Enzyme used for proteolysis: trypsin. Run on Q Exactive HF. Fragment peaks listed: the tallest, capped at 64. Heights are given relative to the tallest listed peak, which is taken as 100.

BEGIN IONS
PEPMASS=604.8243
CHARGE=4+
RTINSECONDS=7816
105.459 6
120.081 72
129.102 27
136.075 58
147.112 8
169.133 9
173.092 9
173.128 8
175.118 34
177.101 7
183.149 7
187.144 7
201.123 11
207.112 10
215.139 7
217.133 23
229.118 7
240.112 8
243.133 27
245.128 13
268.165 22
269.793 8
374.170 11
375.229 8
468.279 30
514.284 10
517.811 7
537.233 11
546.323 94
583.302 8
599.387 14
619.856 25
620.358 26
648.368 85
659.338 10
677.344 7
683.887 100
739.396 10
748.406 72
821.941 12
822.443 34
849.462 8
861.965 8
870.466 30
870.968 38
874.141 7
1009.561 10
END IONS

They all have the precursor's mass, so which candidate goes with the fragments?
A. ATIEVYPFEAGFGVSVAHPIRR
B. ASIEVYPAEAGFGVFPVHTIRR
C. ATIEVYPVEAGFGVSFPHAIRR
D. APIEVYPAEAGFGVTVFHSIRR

A, which is ATIEVYPFEAGFGVSVAHPIRR.

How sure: 0.99
Annotation:
175.12	y1 +R
375.23	y6(2+)
468.28	y8(2+) +SV
517.81	y9(2+) +V
546.32	y10(2+) +G
619.86	y11(2+) +F
648.37	y12(2+) +G
683.89	y13(2+) +A
748.41	y14(2+) +E
821.94	y15(2+) +F
870.47	y16(2+) +P
173.09	b2 +AT
514.28	b5 +IEV
677.34	b6 +Y
739.40	y14-H2O(2+)
268.17	b3-H2O
659.34	b6-H2O
187.14	TI-CO internal
201.12	EV-CO internal
215.14	TI internal
217.13	PF-CO internal
229.12	EV internal
243.13	IE internal
245.13	PF internal
374.17	PFE internal
537.23	YPFE internal
120.08	Imm-F
136.08	Imm-Y
620.36	y11(2+) 13C
870.97	y16(2+) 13C